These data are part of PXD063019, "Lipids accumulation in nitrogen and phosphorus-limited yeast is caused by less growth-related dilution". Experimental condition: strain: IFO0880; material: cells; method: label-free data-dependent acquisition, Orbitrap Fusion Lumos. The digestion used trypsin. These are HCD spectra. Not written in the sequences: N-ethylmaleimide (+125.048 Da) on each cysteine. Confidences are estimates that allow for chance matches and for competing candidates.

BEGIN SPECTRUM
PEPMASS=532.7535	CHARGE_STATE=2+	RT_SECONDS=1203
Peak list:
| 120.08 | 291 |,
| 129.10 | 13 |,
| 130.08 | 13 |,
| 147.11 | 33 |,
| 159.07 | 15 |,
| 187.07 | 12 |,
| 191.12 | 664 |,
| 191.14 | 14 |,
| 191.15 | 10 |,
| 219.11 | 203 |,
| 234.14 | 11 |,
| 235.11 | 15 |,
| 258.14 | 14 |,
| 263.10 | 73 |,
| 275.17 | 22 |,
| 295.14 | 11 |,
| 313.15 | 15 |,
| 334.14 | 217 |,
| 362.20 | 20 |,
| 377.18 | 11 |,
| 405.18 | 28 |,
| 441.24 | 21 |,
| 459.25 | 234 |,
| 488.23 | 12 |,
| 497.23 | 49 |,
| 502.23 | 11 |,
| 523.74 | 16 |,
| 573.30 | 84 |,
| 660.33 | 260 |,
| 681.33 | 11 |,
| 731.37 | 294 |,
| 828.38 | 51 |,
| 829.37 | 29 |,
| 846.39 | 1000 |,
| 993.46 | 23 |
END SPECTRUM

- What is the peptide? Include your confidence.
  AFDASNPSQK
Probability correct: 0.99

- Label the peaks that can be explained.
  147.11: y_1; 275.17: y_2; 362.20: y_3; 459.25: y_4; 573.30: y_5; 660.33: y_6; 731.37: y_7; 846.39: y_8; 993.46: y_9; 497.23: y_9++; 219.11: b_2; 334.14: b_3; 405.18: b_4; 129.10: y_1-H2O; 130.08: y_1-NH3; 258.14: y_2-NH3; 441.24: y_4-H2O; 828.38: y_8-H2O; 829.37: y_8-NH3; 488.23: y_9-H2O++; 191.12: a_2; 377.18: a_4; 523.74: parent-H2O++; 159.07: int AS; 187.07: int DA; 235.11: int FD-CO; 263.10: int FD; 295.14: int PSQ-H2O; 313.15: int PSQ; 120.08: imm(F)